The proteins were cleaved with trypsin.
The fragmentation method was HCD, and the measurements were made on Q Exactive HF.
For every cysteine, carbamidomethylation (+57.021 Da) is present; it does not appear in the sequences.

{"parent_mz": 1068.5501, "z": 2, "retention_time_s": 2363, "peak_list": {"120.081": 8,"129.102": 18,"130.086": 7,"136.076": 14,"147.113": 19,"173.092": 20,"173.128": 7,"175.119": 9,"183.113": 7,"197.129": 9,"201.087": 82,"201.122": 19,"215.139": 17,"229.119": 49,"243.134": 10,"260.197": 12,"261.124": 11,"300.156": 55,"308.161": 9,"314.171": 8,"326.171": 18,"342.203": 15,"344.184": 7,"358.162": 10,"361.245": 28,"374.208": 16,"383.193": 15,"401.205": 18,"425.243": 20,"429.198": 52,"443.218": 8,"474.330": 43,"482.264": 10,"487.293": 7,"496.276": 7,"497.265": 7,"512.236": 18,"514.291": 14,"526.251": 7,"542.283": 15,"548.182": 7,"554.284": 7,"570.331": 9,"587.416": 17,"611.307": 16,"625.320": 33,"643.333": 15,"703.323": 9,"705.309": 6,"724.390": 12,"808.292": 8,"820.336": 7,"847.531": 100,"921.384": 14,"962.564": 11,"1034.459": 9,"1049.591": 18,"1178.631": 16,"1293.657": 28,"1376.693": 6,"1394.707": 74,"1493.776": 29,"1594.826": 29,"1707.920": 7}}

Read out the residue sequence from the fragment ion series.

The precursor, m/z 1068.5501 with charge state 2+, has neutral mass 2135.086 Da.

Start at 19.018 (water plus a proton) and follow the y series from the C-terminus:
y1 147.113: +128.095 = K
y2 260.197: +113.084 = L/I
y3 361.245: +101.048 = T
y4 474.330: +113.085 = L/I
y5 587.416: +113.086 = L/I
y7 847.531: +260.115 = a mass that would fit L/I + M(+15.99), or P + Y
y8 962.564: +115.033 = D
y9 1049.591: +87.027 = S
y10 1178.631: +129.040 = E
y11 1293.657: +115.026 = D
y12 1394.707: +101.050 = T
y13 1493.776: +99.069 = V
y14 1594.826: +101.050 = T
y15 1707.920: +113.094 = L/I
Gap from the last y ion to MH+: 428.17 = a gap (residues unknown)

Take a proton (1.007) as the start and read the b series from the N-terminus:
b2 201.087: +200.080 = a mass that would fit A + E
b3 300.156: +99.069 = V
b4 429.198: +129.042 = E
b5 542.283: +113.085 = L/I
b6 643.333: +101.050 = T

These singly charged ions give only part of the sequence: <200.080>VELTVTDESD<260.115>LLTLK. L is written for L/I.

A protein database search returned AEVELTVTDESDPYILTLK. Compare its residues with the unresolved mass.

- AE: calculated 200.080, observed 200.080
- PY: calculated 260.116, observed 260.115
Whole peptide: calculated 2135.089 Da, measured 2135.086.

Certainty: high, 99%
Peaks accounted for: [(129.10, "y1-H2O"), (130.09, "y1-NH3"), (136.08, "immonium Y"), (147.11, "y1"), (173.09, "a2"), (173.13, "internal TV-CO"), (183.11, "internal TV-H2O"), (197.13, "internal LT-H2O"), (201.09, "b2"), (201.12, "internal TV"), (215.14, "internal LT"), (229.12, "internal EV"), (243.13, "internal EL"), (260.20, "y2"), (261.12, "internal PY"), (300.16, "b3"), (326.17, "internal ELT-H2O"), (342.20, "internal VEL"), (344.18, "internal ELT"), (358.16, "internal EVE"), (361.25, "y3"), (374.21, "internal PYI"), (401.21, "a4"), (429.20, "b4"), (474.33, "y4"), (487.29, "internal PYIL"), (514.29, "a5"), (542.28, "b5"), (587.42, "y5"), (625.32, "b6-H2O"), (643.33, "b6"), (724.39, "b7-H2O"), (847.53, "y7"), (962.56, "y8"), (1049.59, "y9"), (1178.63, "y10"), (1293.66, "y11"), (1376.69, "y12-H2O"), (1394.71, "y12"), (1493.78, "y13"), (1594.83, "y14"), (1707.92, "y15")]